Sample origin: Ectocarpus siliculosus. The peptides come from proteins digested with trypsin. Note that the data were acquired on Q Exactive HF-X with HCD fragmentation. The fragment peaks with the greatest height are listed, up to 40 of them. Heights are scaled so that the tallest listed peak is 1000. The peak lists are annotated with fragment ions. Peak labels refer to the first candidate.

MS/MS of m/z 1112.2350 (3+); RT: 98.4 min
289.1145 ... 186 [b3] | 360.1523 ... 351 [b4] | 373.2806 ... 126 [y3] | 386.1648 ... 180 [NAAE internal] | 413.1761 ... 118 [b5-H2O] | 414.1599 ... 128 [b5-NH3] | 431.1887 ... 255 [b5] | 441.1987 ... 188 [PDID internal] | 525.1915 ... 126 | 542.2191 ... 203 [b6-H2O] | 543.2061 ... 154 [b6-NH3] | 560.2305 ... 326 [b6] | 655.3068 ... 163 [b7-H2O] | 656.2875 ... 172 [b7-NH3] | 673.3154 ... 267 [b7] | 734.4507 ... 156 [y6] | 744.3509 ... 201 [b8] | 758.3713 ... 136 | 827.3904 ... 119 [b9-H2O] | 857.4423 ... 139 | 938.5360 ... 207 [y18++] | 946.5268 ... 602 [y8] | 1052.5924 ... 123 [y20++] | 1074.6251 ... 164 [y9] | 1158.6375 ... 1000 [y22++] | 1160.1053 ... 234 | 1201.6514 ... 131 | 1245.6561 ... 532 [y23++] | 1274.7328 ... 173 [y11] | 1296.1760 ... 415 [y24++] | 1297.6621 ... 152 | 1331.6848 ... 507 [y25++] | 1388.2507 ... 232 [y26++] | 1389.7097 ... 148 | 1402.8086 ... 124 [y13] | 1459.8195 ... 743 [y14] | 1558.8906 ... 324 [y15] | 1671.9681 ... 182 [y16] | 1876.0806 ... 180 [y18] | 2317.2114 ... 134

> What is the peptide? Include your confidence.
SSNAAELATC[+71.0371]PDIDGFLVGGASLKPDFVDIIK
Probability: 90%

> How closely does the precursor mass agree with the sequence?
The calculated value is m/z 1112.2340, and the resulting error is +0.9 ppm.

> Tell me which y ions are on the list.
y3, y6, y8, y9, y11, y13, y14, y15, y16, y18, y20, y22, y23, y24, y25 and y26.